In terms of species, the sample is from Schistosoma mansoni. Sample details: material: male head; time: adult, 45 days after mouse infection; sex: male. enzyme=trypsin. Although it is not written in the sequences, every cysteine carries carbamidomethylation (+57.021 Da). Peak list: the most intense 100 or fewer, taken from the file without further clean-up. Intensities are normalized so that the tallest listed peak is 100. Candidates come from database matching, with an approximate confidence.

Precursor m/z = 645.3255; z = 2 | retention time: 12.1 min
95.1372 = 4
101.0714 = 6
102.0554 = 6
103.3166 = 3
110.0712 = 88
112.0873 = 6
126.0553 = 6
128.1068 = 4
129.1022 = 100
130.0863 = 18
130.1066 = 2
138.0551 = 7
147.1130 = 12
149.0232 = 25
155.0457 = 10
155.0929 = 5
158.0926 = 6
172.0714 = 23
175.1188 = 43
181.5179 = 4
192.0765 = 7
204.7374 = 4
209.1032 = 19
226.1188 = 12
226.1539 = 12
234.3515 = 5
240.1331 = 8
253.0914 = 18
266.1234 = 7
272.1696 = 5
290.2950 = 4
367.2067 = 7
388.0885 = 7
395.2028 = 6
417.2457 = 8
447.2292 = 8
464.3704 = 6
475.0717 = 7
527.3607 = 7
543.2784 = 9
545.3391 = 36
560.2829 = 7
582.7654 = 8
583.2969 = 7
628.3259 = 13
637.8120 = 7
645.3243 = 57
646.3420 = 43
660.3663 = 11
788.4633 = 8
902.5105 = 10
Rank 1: GNTDNKDKLER, probability 99%
Formula: C51H88N18O21
Monoisotopic mass: 1288.6371 Da
Precursor error: -0.5 ppm
Order not shown by the fragments: G1-N2, T3-D4, L9-E10
Assigned peaks: y1 (175.12), y3 (417.25), y4 (545.34), y5 (660.37), y6 (788.46), y7 (902.51), b2 (172.07), y1-NH3 (158.09), b2-NH3 (155.05), precursor++ (645.32), imm(E) (102.06), imm(R-NH3) (112.09)